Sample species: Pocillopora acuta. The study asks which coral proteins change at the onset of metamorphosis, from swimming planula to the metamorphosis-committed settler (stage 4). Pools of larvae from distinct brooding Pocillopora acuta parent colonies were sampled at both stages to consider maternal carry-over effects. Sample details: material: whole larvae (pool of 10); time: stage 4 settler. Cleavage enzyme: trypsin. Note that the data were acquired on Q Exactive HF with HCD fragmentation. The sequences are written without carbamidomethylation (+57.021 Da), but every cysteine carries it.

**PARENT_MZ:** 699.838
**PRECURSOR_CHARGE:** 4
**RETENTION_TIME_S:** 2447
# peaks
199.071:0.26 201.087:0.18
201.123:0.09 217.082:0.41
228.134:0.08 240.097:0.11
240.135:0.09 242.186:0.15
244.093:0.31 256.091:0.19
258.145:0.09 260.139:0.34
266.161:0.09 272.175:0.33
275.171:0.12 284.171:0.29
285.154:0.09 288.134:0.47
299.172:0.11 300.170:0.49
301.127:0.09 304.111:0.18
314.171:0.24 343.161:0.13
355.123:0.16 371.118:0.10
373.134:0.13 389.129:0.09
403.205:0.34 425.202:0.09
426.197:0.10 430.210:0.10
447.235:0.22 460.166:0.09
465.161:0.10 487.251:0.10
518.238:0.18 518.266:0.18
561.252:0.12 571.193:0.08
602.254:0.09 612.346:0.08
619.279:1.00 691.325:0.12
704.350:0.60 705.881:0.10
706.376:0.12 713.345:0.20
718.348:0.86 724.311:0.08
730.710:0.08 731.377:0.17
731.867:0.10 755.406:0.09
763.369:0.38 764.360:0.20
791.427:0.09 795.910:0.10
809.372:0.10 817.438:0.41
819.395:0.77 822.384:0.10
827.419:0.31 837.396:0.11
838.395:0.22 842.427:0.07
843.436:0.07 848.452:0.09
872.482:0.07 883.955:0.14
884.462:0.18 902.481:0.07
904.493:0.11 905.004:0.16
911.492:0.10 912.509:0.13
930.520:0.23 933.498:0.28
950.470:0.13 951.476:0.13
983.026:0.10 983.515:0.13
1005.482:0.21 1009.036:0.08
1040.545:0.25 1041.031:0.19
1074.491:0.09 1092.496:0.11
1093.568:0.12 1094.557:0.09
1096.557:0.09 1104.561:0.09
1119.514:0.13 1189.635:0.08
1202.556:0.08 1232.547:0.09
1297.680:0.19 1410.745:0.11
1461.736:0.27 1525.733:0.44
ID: DTGDAEQDVVIKPGMM[Oxidation]YLIWAYHK
Probability: 55%
Other possibilities: DTGDAEQDVVIKPGM[Oxidation]MYLIWAYHK, probability 40%
The peaks do not settle the modification site.
Measured neutral mass: 2795.323 Da
Ion assignments for the first candidate: 199.071: b2-H2O, 217.082: b2, 244.093: int GDA, 256.091: b3-H2O, 266.161: y2-H2O, 284.171: y2, 314.171: int DVV, 343.161: int QDV, 355.123: int EQD-H2O, 371.118: b4-H2O, 373.134: int EQD, 389.129: b4, 430.210: y3-NH3, 447.235: y3, 460.166: b5, 518.266: y4, 571.193: b6-H2O, 704.350: y5, 713.345: b14++, 763.369: y12++, 817.438: y6, 827.419: y13++, 883.955: y14++, 884.462: y14++ 13C, 930.520: y7, 933.498: y15++, 983.026: y16++, 1040.545: y17++, 1093.568: y8, 1104.561: y18++, 1461.736: y12-CH4SO, 1525.733: y12